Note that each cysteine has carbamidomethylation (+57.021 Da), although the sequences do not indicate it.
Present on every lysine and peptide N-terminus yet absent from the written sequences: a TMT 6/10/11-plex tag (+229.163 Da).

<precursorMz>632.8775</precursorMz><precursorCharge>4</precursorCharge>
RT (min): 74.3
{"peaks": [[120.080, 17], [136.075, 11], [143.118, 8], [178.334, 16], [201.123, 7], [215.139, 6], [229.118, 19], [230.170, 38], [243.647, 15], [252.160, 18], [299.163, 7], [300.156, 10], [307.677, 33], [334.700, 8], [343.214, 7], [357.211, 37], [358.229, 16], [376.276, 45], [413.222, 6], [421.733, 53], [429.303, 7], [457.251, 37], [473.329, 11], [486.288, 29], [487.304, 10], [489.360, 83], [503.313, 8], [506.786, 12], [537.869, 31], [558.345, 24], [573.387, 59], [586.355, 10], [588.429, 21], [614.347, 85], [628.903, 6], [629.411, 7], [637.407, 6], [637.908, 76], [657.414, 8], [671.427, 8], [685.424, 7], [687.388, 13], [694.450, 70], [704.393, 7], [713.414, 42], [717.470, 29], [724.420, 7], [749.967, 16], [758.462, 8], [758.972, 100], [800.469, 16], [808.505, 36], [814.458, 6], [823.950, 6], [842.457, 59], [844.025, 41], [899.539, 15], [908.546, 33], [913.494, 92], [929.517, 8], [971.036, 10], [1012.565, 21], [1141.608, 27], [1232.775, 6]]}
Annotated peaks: y9(2+) at 758.972, b6 at 913.494, b3 at 614.347, y2 at 489.360, y7(2+) at 637.908, y8(2+) at 694.450, b5 at 842.457, y6(2+) at 573.387, y1 at 376.276, b4 at 713.414, y11(2+) at 844.025, tag ion at 230.170, y10(2+) at 808.505, y12(2+) at 908.546, y5(2+) at 537.869, y4 at 717.470, b2 at 486.288, b8 at 1141.608, int EAK at 558.345, b7 at 1012.565, y3 at 588.429, int VE at 229.118, y9-H2O(2+) at 749.967, b1 at 358.229, y12-H2O(2+) at 899.539, int EAKE at 687.388, int VEA at 300.156, a3 at 586.355, b13(2+) at 971.036, int LEAK at 671.427, int AKEV at 657.414, y7-H2O(2+) iso1 at 629.411, int AK at 429.303, a4 at 685.424, int VE-CO at 201.123, a5 at 814.458, y7-H2O(2+) at 628.903
First choice: QQQVEAVELEAKEVLK [very high, 99%]
Theoretical neutral mass: 2527.4830 Da | Bonds covered: 15 of 15 | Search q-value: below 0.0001 | Protein's organism: Homo sapiens | Observed mass: 2527.481 Da

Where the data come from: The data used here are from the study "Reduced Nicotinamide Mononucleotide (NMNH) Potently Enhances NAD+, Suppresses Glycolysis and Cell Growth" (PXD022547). Organism: Homo sapiens. Proteins extracted in 8 M urea, reduced, alkylated, trypsin digested 14 h, TMT sixplex labelled, pooled, desalted, HPLC fractionated; nano-LC-MS/MS on Orbitrap Fusion Lumos in data-dependent acquisition. Conditions of this sample: material: cultured cells. enzyme=trypsin. MS instrument: Orbitrap Fusion Lumos | fragmentation: HCD.